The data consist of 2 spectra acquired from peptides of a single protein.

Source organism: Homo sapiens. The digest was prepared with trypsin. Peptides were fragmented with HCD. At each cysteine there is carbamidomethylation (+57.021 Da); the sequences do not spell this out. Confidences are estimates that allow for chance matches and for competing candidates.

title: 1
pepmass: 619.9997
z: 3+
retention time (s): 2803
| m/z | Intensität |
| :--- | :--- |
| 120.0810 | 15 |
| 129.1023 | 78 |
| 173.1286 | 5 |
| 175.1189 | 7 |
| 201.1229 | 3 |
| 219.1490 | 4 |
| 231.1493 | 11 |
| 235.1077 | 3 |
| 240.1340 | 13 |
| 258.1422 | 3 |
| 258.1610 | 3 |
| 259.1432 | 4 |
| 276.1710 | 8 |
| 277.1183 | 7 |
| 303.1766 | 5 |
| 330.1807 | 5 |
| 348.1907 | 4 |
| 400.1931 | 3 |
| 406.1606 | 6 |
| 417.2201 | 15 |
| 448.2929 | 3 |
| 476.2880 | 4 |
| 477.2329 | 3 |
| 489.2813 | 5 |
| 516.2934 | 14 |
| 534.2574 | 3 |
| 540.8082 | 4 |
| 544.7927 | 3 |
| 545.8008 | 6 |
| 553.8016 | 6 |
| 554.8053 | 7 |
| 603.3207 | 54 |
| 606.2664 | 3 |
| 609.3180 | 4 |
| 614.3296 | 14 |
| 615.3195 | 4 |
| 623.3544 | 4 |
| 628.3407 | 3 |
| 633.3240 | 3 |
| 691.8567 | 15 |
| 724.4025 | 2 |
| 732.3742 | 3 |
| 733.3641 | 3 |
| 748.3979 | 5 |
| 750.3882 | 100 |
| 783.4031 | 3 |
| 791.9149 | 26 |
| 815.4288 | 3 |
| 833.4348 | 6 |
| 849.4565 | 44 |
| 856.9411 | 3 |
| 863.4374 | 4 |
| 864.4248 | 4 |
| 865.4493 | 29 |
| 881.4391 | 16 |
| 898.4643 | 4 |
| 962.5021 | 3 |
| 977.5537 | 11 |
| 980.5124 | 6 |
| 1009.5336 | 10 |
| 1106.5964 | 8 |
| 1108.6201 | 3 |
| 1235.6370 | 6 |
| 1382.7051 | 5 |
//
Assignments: 175.1189 is y(1); 303.1766 is y(3); 417.2201 is y(4); 516.2934 is y(5); 603.3207 is y(6); 750.3882 is y(7); 849.4565 is y(8); 977.5537 is y(9); 489.2813 is y(9)²⁺; 1106.5964 is y(10); 553.8016 is y(10)²⁺; 1235.6370 is y(11); 1382.7051 is y(12); 691.8567 is y(12)²⁺; 748.3979 is y(13)²⁺; 791.9149 is y(14)²⁺; 865.4493 is y(15)²⁺; 276.1710 is b(2); 476.2880 is b(4); 623.3544 is b(5); 881.4391 is b(7); 1009.5336 is b(8); 554.8053 is b(9)²⁺; 628.3407 is b(10)²⁺; 400.1931 is y(4)-NH3; 732.3742 is y(7)-H2O; 733.3641 is y(7)-NH3; 544.7927 is y(10)-H2O²⁺; 609.3180 is y(11)-H2O²⁺; 783.4031 is y(14)-NH3²⁺; 856.9411 is y(15)-NH3²⁺; 258.1610 is b(2)-H2O; 259.1432 is b(2)-NH3; 863.4374 is b(7)-H2O; 545.8008 is b(9)-H2O²⁺; 833.4348 is b(15)-H2O²⁺; 448.2929 is a(4); 614.3296 is precursor-NH3³⁺; 173.1286 is int SI-CO; 201.1229 is int SI; 235.1077 is int FS; 277.1183 is int FE; 330.1807 is int FSI-H2O; 348.1907 is int FSI; 406.1606 is int FEE; 477.2329 is int SIFE; 534.2574 is int FEEK; 120.0810 is F immonium
Proposed sequence: KFSIFEEKVFSVNGAR
Assignment confidence: high, 99%

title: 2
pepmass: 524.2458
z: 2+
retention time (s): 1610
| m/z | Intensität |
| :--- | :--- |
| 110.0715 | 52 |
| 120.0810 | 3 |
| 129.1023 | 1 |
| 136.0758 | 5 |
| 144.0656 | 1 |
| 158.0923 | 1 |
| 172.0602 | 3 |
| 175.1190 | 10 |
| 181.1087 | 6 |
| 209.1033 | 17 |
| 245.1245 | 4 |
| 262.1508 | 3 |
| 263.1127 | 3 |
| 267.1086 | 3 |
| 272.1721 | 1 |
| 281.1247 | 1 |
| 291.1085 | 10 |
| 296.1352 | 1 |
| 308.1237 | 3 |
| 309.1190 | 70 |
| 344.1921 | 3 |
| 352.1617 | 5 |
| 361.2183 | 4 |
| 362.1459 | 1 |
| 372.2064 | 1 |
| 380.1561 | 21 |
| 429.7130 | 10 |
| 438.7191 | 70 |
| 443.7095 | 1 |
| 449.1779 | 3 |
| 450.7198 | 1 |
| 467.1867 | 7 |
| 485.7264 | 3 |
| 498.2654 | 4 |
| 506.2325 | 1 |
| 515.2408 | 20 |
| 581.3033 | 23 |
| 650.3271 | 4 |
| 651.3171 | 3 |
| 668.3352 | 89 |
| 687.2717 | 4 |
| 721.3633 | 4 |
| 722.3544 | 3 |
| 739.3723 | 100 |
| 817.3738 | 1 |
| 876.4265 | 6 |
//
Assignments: 175.1190 is y(1); 262.1508 is y(2); 361.2183 is y(3); 581.3033 is y(5); 668.3352 is y(6); 739.3723 is y(7); 876.4265 is y(8); 438.7191 is y(8)²⁺; 172.0602 is b(1); 309.1190 is b(2); 380.1561 is b(3); 467.1867 is b(4); 687.2717 is b(6); 158.0923 is y(1)-NH3; 245.1245 is y(2)-NH3; 344.1921 is y(3)-NH3; 650.3271 is y(6)-H2O; 721.3633 is y(7)-H2O; 429.7130 is y(8)-H2O²⁺; 291.1085 is b(2)-H2O; 362.1459 is b(3)-H2O; 449.1779 is b(4)-H2O; 144.0656 is a(1); 281.1247 is a(2); 352.1617 is a(3); 515.2408 is precursor-H2O²⁺; 181.1087 is int HA-CO; 209.1033 is int HA; 296.1352 is int HAS; 308.1237 is int SGY; 110.0715 is H immonium; 136.0758 is Y immonium
Proposed sequence: [Acetyl]-EHASGYVSR
Assignment confidence: high, 99%

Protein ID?
RWD domain-containing protein 2B (RWDD2B, P57060).

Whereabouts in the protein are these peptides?
EHASGYVSR (160-168), KFSIFEEKVFSVNGAR (273-288).

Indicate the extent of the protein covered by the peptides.
Covered residues: 25/319 (8%).